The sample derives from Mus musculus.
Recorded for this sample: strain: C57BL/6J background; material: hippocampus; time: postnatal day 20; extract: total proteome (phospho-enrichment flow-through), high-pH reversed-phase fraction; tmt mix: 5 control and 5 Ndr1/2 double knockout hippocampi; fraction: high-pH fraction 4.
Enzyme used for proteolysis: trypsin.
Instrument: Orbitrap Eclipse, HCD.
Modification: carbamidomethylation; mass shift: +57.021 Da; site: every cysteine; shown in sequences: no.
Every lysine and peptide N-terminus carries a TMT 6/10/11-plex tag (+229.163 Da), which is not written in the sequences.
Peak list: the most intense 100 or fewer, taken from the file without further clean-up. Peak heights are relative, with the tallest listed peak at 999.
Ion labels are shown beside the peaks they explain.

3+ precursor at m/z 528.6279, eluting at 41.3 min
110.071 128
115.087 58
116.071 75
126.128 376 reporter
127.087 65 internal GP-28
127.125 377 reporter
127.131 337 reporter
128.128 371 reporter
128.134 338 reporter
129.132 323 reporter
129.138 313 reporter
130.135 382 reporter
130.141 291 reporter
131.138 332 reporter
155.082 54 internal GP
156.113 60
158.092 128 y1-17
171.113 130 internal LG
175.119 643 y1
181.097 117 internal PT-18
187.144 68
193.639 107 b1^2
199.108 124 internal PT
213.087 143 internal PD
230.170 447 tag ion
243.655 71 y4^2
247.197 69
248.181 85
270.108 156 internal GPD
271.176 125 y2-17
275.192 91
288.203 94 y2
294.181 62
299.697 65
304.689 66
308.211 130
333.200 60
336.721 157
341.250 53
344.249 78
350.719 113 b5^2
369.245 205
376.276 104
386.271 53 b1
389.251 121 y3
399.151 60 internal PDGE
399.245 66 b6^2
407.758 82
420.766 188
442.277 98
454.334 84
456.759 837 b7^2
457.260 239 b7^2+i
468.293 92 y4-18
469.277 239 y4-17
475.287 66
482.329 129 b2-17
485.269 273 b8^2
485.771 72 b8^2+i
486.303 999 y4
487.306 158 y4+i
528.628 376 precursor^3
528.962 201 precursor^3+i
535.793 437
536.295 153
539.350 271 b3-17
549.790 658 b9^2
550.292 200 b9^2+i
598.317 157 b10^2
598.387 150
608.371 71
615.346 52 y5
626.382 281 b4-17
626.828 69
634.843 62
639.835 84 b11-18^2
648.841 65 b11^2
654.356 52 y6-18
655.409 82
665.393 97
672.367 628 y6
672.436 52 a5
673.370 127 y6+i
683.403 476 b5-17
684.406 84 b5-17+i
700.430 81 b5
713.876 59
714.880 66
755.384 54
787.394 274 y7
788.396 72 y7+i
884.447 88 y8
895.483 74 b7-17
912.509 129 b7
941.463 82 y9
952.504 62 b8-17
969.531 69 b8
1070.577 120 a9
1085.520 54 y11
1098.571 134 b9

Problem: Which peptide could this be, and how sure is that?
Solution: RLGSGPDGEPTIR
Match confidence: 99%